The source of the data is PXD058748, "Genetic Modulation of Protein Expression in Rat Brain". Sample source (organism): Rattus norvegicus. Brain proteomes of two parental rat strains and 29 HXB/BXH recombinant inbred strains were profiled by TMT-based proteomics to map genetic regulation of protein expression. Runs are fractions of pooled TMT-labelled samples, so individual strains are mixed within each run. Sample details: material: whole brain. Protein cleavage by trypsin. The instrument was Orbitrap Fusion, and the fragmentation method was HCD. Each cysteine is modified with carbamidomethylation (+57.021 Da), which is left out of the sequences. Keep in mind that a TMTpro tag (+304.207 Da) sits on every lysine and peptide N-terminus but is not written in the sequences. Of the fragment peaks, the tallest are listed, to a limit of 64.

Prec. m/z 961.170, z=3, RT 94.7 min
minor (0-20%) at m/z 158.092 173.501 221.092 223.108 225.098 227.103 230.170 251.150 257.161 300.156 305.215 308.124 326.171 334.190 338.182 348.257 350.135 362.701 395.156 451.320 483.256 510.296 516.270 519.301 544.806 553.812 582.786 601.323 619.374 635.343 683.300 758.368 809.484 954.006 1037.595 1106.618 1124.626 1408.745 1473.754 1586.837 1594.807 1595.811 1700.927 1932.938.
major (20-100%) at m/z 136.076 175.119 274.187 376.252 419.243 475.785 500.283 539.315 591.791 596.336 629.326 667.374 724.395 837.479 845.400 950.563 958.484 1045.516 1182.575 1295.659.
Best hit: AYGAGLLSSYGELLHSLSEEPEVR (prob. 99%)
Modified residues: only the fixed ones
Chemical formula: C122[13C]7H202N30[15N]2O42
Explained intensity: 83%
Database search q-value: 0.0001
Protein match: Tyrosine 3-monooxygenase (Th, P04177)
Protein positions: 388-411
Organism: Rattus norvegicus
Measured neutral mass: 2880.488 Da
Residues whose order the peaks leave open: G11-E12, P21-E22
Explained peaks: 837.479 b6, 724.395 b5, 1045.516 y9, 500.283 y4, 274.187 y2, 1182.575 y10, 950.563 b7, 376.252 b1, 845.400 y7, 958.484 y8, 175.119 y1, 136.076 immonium Y, 629.326 y5, 667.374 b4, 591.791 y10^2+, 1295.659 y11, 596.336 b3, 539.315 b2, 483.256 y4-NH3, 225.098 internal-HS, 1037.595 b8, 809.484 a6, 1106.618 b9-H2O, 582.786 y10-H2O^2+, 1473.754 b12, 350.135 internal-YGE, 251.150 internal-LH, 305.215 cleaved tag, 348.257 a1, 1595.811 y14 M+1, 1124.626 b9, 1408.745 y12, 758.368 y6, 1594.807 y14, 221.092 internal-YG, 227.103 internal-EP, 338.182 internal-LHS, 300.156 internal-GEL, 158.092 y1-NH3, 308.124 internal-SYG, 1586.837 b13, 257.161 y2-NH3, 326.171 internal-PEV, 395.156 internal-SSYG